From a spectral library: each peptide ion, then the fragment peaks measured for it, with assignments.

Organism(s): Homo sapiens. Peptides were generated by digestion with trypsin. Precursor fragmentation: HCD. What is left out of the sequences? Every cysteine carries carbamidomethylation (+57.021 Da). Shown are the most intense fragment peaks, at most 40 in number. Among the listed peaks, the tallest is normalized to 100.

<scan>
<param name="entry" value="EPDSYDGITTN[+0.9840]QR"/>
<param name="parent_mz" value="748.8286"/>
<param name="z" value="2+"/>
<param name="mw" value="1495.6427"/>
<MZ>160.043 175.071 175.119 193.000 193.497 206.031 209.092 210.026 211.010 212.041 224.041 227.005 234.025 294.047 303.178 324.121 393.141 411.153 422.041 465.513 490.297 512.547 586.266 620.303 790.409 837.748 905.439 1155.541 1269.317</MZ>
<relInt>2 2 2 4 1 2 10 50 100 17 3 2 3 9 3 2 6 7 2 2 2 2 2 7 10 3 10 3 2</relInt>
<ann>"" "" "y1" "" "" "" "b2-H2O" "" "" "" "" "" "" "" "y2" "b3-H2O" "" "b4-H2O" "" "" "" "" "" "y5" "y7" "" "y8" "y10" ""</ann>
</scan>
Conf.: 95%
Not ruled out: EPDSYDGITTNQ[+0.9840]R (prob. 5%)

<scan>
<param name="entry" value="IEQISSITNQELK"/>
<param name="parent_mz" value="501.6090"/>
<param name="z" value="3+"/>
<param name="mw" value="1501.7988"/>
<MZ>120.081 129.067 129.103 130.087 136.076 147.113 159.113 173.129 175.120 196.146 197.130 214.156 215.140 224.141 228.645 240.099 242.151 243.110 243.135 258.109 260.198 270.146 311.171 353.183 371.194 371.232 372.153 399.188 423.191 440.213 473.202 484.280 499.292 517.303 614.318 622.323 631.344 640.337 715.362 732.392</MZ>
<relInt>13 14 21 20 8 26 11 19 14 10 19 14 38 9 13 28 9 13 33 37 25 12 9 16 61 12 13 10 9 12 14 11 9 15 14 9 48 13 9 100</relInt>
<ann>"" "" "y1-H2O" "y1-NH3" "" "y1" "" "" "" "" "" "internal QI-CO" "a2" "" "" "internal EQ-H2O" "internal QI" "internal NQ" "b2" "internal EQ" "y2" "" "" "b3-H2O" "b3" "y3-H2O" "internal NQE" "" "" "" "internal TNQE" "b4" "y4-H2O" "y4" "y5-NH3" "" "y5" "b6-H2O" "y6-NH3" "y6"</ann>
</scan>
Conf.: 99%

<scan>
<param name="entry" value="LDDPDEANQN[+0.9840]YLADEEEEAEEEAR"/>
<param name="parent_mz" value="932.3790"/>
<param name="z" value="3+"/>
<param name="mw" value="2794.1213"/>
<MZ>136.076 175.119 187.071 213.087 216.098 241.082 243.109 245.076 246.156 259.092 316.114 342.130 344.146 374.120 375.199 388.135 413.167 504.242 633.283 685.267 704.322 706.315 756.303 770.293 815.353 833.363 870.345 962.405 998.407 1073.438 1091.447 1113.435 1220.491 1259.478 1276.494 1335.519 1389.584 1390.532 1406.560 1519.641</MZ>
<relInt>73 31 16 23 16 32 12 30 50 27 13 26 33 14 38 12 19 61 76 47 100 14 47 17 15 91 18 91 14 16 61 48 33 21 30 73 17 13 61 16</relInt>
<ann>"imm. Y" "y1" "internal AD" "internal DP" "" "internal EE-H2O" "internal NQ" "internal DE" "y2" "internal EE" "internal DEA" "internal PDE" "b3" "internal DEE" "y3" "internal EEE" "internal PDEA" "y4" "y5" "b6" "y6" "" "b7" "" "y7-H2O" "y7" "b8" "y8" "b9" "y9-H2O" "y9" "b10" "y10" "b11-NH3" "b11" "y11" "b12" "" "y12" "y13"</ann>
</scan>
Conf.: 90%
Not ruled out: LDDPDEANQ[+0.9840]NYLADEEEEAEEEAR (prob. 5%)

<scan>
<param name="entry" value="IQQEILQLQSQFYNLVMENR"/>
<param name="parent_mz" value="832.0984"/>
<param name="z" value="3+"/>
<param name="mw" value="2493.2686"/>
<MZ>101.071 120.080 127.086 129.102 131.117 136.075 155.081 175.118 200.139 216.097 242.149 258.107 289.161 355.067 370.206 371.190 390.197 418.203 484.277 499.250 549.245 612.333 648.309 725.411 761.390 853.470 854.461 875.435 888.447 979.495 980.518 987.515 1038.502 1039.492 1092.576 1093.584 1185.582 1186.560 1400.632 1528.691</MZ>
<relInt>45 75 13 28 33 44 23 39 19 33 96 29 40 27 25 22 12 25 24 46 100 60 82 26 47 27 12 66 34 20 42 12 83 29 32 54 45 28 36 13</relInt>
<ann>"imm. Q" "imm. F" "" "" "" "imm. Y" "" "y1" "" "internal QS" "b2" "internal QE" "y2" "" "b3" "internal QEI" "" "y3" "internal QEIL" "b4" "y4" "b5" "y5" "b6" "y6" "b7" "" "y7" "" "" "" "" "y8" "" "" "" "y9" "" "" ""</ann>
</scan>
Conf.: 99%